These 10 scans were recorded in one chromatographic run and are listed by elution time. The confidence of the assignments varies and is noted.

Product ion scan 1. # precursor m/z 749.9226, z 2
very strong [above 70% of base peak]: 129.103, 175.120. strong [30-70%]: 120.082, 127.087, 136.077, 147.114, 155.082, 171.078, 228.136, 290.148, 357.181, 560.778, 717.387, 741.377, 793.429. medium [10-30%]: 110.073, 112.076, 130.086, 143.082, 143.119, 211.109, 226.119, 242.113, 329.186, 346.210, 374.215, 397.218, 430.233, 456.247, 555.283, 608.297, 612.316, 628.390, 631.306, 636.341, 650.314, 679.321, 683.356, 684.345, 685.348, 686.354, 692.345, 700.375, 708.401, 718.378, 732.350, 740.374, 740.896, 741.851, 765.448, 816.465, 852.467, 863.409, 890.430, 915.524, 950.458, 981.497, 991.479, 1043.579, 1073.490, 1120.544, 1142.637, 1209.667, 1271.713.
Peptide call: VQEVQVVGVK[Dimethyl]DDR (good, 85%)
PTMs: dimethylation on K10 | Formula: C64H111N19O22 | Error: +10.4 ppm | Protein: Medium-chain acyl-CoA ligase ACSF2, mitochondrial (ACSF2, Q96CM8) | Neutral mass: 1497.831 Da
Fragment assignments:
* 175.120 = y(1)
* 211.109 = b(2)-NH3
* 228.136 = b(2)
* 290.148 = y(2)
* 329.186 = a(3)
* 357.181 = b(3)
* 456.247 = b(4)
* 636.341 = y(11)²⁺
* 700.375 = y(12)²⁺
* 717.387 = y(6)
* 740.896 = p-H2O²⁺
* 816.465 = y(7)
* 915.524 = y(8)
* 1043.579 = y(9)
* 1142.637 = y(10)
* 1209.667 = b(11)
* 1271.713 = y(11)

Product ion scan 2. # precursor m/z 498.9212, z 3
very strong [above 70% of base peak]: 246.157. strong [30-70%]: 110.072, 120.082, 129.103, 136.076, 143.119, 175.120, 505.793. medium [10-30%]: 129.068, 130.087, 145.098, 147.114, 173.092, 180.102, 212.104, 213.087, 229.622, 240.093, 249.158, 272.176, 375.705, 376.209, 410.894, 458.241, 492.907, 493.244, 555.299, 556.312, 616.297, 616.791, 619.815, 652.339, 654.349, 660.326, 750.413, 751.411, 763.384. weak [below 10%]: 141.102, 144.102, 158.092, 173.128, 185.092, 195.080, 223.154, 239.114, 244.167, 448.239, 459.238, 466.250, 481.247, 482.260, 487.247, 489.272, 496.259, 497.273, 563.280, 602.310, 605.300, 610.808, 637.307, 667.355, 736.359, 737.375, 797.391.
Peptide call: QQEGFK[Methyl]GTFPDAR (good, 85%)
PTMs: methylation on K6 | Formula: C66H99N19O21 | Error: +10.3 ppm | Protein: Non-POU domain-containing octamer-binding protein (NONO, Q15233) | Neutral mass: 1493.742 Da
Fragment assignments:
* 120.082 = immonium F
* 158.092 = y(1)-NH3
* 175.120 = y(1)
* 229.622 = y(4)²⁺
* 239.114 = b(2)-H2O
* 246.157 = y(2)
* 458.241 = y(4)
* 492.907 = p-H2O³⁺
* 493.244 = p-NH3³⁺
* 555.299 = y(10)²⁺
* 605.300 = y(5)
* 610.808 = y(11)-H2O²⁺
* 616.297 = b(11)-H2O²⁺
* 616.791 = b(11)-NH3²⁺
* 619.815 = y(11)²⁺
* 763.384 = y(7)

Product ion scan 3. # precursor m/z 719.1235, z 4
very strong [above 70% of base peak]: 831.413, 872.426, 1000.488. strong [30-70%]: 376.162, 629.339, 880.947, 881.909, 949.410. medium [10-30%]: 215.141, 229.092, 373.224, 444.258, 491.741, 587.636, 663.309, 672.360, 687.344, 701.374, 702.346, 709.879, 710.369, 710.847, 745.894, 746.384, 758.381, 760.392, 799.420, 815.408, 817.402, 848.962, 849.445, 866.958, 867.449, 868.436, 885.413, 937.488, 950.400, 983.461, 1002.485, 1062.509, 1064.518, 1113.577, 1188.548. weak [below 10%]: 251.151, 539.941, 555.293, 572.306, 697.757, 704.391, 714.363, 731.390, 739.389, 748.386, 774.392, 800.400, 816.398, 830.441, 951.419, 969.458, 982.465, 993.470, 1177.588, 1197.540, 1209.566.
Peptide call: AGIPK[Methyl]EEVK[Methyl]EAYM[Oxidation]GNVLQGGEGQAPTR (speculative, 35%); or AGIPK[Methyl]EEVKE[Methyl]AYM[Oxidation]GNVLQGGEGQAPTR (speculative, 10%); or AGIPKE[Methyl]EVK[Methyl]EAYM[Oxidation]GNVLQGGEGQAPTR (speculative, 10%); or AGIPKEE[Methyl]VK[Methyl]EAYM[Oxidation]GNVLQGGEGQAPTR (speculative, 10%)
Neutral mass: 2872.465 Da
Fragment assignments (top candidate):
* 373.224 = y(3)
* 444.258 = y(4)
* 491.741 = y(10)-H2O²⁺
* 555.293 = y(5)-NH3
* 572.306 = y(5)
* 587.636 = b(16)³⁺
* 629.339 = y(6)
* 672.360 = b(12)²⁺
* 739.389 = b(7)
* 745.894 = b(13)²⁺
* 758.381 = y(7)
* 774.392 = b(14)²⁺
* 815.408 = y(8)
* 831.413 = b(15)²⁺
* 872.426 = y(9)
* 880.947 = b(16)²⁺
* 937.488 = b(17)²⁺
* 982.465 = y(10)-H2O
* 983.461 = y(10)-NH3
* 1000.488 = y(10)
* 1113.577 = y(11)
* 1188.548 = y(22)-NH3²⁺

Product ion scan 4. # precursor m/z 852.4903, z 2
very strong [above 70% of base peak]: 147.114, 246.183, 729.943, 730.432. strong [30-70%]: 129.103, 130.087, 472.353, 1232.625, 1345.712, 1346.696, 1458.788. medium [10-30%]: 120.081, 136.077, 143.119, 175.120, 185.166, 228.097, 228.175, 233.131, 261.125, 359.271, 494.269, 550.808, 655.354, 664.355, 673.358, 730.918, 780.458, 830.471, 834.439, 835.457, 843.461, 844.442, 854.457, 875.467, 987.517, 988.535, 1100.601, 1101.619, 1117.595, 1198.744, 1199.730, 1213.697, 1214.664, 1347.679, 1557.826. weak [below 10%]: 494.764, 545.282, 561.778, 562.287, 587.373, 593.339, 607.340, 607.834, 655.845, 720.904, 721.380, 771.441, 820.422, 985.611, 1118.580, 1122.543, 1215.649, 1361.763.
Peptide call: GSTPYGGVK[Dimethyl]LEDLIVK (good, 85%)
PTMs: dimethylation on K9 | Formula: C78H130N18O24 | Error: +9.1 ppm | Protein: Acetyl-CoA acetyltransferase, mitochondrial (ACAT1, P24752) | Neutral mass: 1702.966 Da
Fragment assignments:
* 129.103 = y(1)-H2O
* 130.087 = y(1)-NH3
* 136.077 = immonium Y
* 147.114 = y(1)
* 228.097 = b(3)-H2O
* 233.131 = int PY-CO
* 246.183 = y(2)
* 261.125 = int PY
* 359.271 = y(3)
* 472.353 = y(4)
* 587.373 = y(5)
* 664.355 = b(13)-H2O²⁺
* 673.358 = b(13)²⁺
* 720.904 = b(14)-H2O²⁺
* 721.380 = b(14)-NH3²⁺
* 729.943 = y(13)²⁺
* 771.441 = y(14)-H2O²⁺
* 780.458 = y(14)²⁺
* 875.467 = b(9)
* 988.535 = b(10)
* 1117.595 = b(11)
* 1198.744 = y(11)
* 1232.625 = b(12)
* 1345.712 = b(13)
* 1458.788 = b(14)

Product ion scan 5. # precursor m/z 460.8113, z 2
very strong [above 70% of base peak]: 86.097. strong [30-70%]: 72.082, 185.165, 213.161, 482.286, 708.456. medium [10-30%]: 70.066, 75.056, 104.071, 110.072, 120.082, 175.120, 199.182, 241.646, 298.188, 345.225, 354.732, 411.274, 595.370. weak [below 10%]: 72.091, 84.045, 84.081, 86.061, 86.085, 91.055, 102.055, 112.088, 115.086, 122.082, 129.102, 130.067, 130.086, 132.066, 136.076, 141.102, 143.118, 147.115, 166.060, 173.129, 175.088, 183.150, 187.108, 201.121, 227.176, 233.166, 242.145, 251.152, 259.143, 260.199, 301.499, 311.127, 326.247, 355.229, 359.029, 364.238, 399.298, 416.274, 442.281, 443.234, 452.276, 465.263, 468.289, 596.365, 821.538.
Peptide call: VLLLHGIR (firm, 99%)
PTMs: none | Formula: C43H77N13O9 | Error: +12.3 ppm | Protein: Putative protein-lysine deacylase ABHD14B (ABHD14B, Q96IU4) | Neutral mass: 919.608 Da
Fragment assignments:
* 72.082 = immonium V
* 86.097 = immonium L/I
* 110.072 = immonium H
* 112.088 = immonium R-NH3
* 175.120 = y(1)
* 185.165 = a(2)
* 199.182 = int LL-CO
* 213.161 = b(2)
* 227.176 = int LL
* 241.646 = y(4)²⁺
* 251.152 = int LH
* 298.188 = y(5)²⁺
* 326.247 = b(3)
* 345.225 = y(3)
* 354.732 = y(6)²⁺
* 364.238 = int LLH
* 411.274 = y(7)²⁺
* 465.263 = y(4)-NH3
* 482.286 = y(4)
* 595.370 = y(5)
* 708.456 = y(6)
* 821.538 = y(7)

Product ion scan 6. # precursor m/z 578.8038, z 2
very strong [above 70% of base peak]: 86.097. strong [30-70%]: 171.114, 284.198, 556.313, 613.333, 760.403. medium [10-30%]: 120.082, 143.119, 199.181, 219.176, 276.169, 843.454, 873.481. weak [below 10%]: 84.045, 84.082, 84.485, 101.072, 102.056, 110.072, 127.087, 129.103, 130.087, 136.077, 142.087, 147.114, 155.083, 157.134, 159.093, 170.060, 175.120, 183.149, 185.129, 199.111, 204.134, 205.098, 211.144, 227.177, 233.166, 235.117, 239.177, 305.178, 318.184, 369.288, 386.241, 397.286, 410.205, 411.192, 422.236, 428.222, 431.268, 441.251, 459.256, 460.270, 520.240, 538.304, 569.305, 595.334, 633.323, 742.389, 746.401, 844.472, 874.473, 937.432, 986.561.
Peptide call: [Formyl]-IGDPLLEDTR (tentative, 55%)
Neutral mass: 1155.593 Da
Fragment assignments:
* 84.045 = immonium E-H2O
* 86.097 = immonium L/I
* 102.056 = immonium E
* 142.087 = b(1)
* 171.114 = a(2)
* 175.120 = y(1)
* 199.111 = b(2)
* 276.169 = y(2)
* 411.192 = b(4)
* 422.236 = y(7)²⁺
* 520.240 = y(4)
* 633.323 = y(5)
* 746.401 = y(6)
* 843.454 = y(7)

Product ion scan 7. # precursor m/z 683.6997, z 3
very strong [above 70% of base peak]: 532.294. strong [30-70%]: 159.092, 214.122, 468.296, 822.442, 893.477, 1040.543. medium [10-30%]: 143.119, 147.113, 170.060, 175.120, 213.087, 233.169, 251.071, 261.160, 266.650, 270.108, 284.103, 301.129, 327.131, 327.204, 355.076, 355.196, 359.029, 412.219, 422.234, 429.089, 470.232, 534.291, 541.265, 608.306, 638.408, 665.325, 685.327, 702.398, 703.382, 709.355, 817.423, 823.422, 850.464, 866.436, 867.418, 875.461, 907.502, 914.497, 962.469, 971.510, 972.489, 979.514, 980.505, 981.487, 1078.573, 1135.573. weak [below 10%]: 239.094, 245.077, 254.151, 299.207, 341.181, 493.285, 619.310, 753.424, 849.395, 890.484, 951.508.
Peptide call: WNFEK[Methyl]FLVGPDGIPIM[Oxidation]R (tentative, 60%); or WNFE[Methyl]KFLVGPDGIPIM[Oxidation]R (speculative, 20%); or WNFE[Methyl]KFLVGPDGIP[Oxidation]IMR (speculative, 5%)
Protein: Glutathione peroxidase 3 (GPX3, P22352) | Neutral mass: 2048.077 Da
Fragment assignments (top candidate):
* 159.092 = immonium W
* 175.120 = y(1)
* 254.151 = int VGP
* 266.650 = y(4)²⁺
* 270.108 = int GPD
* 284.103 = b(2)-NH3
* 301.129 = b(2)
* 327.131 = int GPDG
* 468.296 = y(4)-CH4SO
* 532.294 = y(4)
* 608.306 = b(10)-NH3²⁺
* 665.325 = b(11)-H2O²⁺
* 702.398 = y(6)
* 753.424 = y(7)-CH4SO
* 817.423 = y(7)
* 849.395 = b(6)-NH3
* 866.436 = b(6)
* 907.502 = y(9)-CH4SO
* 951.508 = a(7)
* 962.469 = b(7)-NH3
* 971.510 = y(9)
* 979.514 = b(7)
* 1078.573 = b(8)

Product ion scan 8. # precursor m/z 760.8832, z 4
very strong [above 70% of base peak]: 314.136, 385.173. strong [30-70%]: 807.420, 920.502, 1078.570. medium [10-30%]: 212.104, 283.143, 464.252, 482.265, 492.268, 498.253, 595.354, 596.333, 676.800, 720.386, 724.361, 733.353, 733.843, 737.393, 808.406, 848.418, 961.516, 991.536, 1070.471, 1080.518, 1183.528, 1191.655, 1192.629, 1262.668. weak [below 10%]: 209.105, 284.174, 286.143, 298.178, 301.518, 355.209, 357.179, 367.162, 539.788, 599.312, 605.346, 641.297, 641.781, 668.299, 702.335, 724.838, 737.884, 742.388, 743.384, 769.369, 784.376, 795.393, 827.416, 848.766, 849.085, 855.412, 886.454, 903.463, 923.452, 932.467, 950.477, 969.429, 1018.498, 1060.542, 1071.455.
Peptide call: [Formyl]-VADALTNAVAHVDDM[Oxidation]PNALSALSDLHAHK (good, 85%)
PTMs: formylation on the N-terminus and oxidation on M15 | Formula: C129H206N38O45S | Error: +10.4 ppm | Protein: Hemoglobin subunit alpha (HBA1, P69905) | Neutral mass: 3039.504 Da
Fragment assignments:
* 209.105 = int AH
* 212.104 = int PN
* 283.143 = int PNA
* 284.174 = y(2)
* 286.143 = a(3)
* 314.136 = b(3)
* 355.209 = y(3)
* 357.179 = a(4)
* 367.162 = b(4)-H2O
* 385.173 = b(4)
* 492.268 = y(4)
* 498.253 = b(5)
* 539.788 = y(10)²⁺
* 596.333 = y(11)²⁺
* 599.312 = b(6)
* 605.346 = y(5)
* 702.335 = b(14)-NH3²⁺
* 720.386 = y(6)
* 737.393 = y(14)²⁺
* 784.376 = b(8)
* 807.420 = y(7)
* 848.418 = y(24)³⁺
* 903.463 = y(8)-NH3
* 920.502 = y(8)
* 991.536 = y(9)
* 1060.542 = y(10)-H2O
* 1078.570 = y(10)
* 1191.655 = y(11)
* 1262.668 = y(12)

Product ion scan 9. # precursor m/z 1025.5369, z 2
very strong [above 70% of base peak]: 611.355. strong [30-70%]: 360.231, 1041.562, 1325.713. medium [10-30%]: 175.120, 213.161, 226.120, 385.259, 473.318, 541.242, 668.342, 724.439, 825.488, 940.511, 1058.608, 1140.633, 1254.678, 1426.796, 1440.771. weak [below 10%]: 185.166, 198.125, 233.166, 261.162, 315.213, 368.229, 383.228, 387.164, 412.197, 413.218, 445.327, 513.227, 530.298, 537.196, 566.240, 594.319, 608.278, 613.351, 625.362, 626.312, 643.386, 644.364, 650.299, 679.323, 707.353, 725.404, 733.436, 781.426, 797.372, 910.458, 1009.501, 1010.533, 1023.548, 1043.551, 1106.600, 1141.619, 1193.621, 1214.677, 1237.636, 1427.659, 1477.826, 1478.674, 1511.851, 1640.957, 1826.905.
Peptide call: VLFIC[Trioxidation]TANVTDTIPEPLR (good, 90%)
PTMs: trioxidation on C5 | Formula: C90H148N22O30S | Error: +6.8 ppm | Protein: Lon protease homolog, mitochondrial (LONP1, P36776) | Neutral mass: 2049.059 Da
Fragment assignments:
* 175.120 = y(1)
* 185.166 = a(2)
* 213.161 = b(2)
* 233.166 = int LF-CO
* 261.162 = int LF
* 360.231 = b(3)
* 368.229 = y(3)-NH3
* 385.259 = y(3)
* 473.318 = b(4)
* 611.355 = y(5)
* 707.353 = b(6)-H2O
* 724.439 = y(6)
* 825.488 = y(7)
* 910.458 = y(16)-H2O²⁺
* 940.511 = y(8)
* 1009.501 = b(9)
* 1023.548 = y(9)-H2O
* 1041.562 = y(9)
* 1140.633 = y(10)
* 1254.678 = y(11)
* 1325.713 = y(12)

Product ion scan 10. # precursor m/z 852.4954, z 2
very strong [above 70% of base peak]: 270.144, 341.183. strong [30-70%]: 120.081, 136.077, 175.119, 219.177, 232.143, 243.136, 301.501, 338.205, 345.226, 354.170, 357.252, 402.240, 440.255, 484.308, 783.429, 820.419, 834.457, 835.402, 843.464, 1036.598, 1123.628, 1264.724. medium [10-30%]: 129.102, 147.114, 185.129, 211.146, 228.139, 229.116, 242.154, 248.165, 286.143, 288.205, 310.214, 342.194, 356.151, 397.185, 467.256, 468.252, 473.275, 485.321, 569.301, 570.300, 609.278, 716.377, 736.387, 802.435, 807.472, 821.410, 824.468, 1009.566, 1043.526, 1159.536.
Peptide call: [Formyl]-LQAVEVVITHLAPGTK (good, 90%)
PTMs: formylation on the N-terminus | Formula: C77H130N20O23 | Error: +8.5 ppm | Protein: Calcium-regulated heat-stable protein 1 (CARHSP1, Q9Y2V2) | Neutral mass: 1702.976 Da
Fragment assignments:
* 129.102 = y(1)-H2O
* 147.114 = y(1)
* 242.154 = a(2)
* 248.165 = y(2)
* 270.144 = b(2)
* 341.183 = b(3)
* 402.240 = y(4)
* 440.255 = b(4)
* 473.275 = y(5)
* 569.301 = b(5)
* 824.468 = y(8)
* 1036.598 = y(10)
* 1264.724 = y(12)

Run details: The material is from Homo sapiens. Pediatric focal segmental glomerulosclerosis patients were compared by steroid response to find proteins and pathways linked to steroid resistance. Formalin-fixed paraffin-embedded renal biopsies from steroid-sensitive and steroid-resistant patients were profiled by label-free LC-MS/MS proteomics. The sample: material: kidney biopsy, formalin-fixed paraffin-embedded; clinical group: focal segmental glomerulosclerosis (children). Proteins were proteolysed with trypsin. The fragmentation method was HCD, and the measurements were made on Q Exactive HF.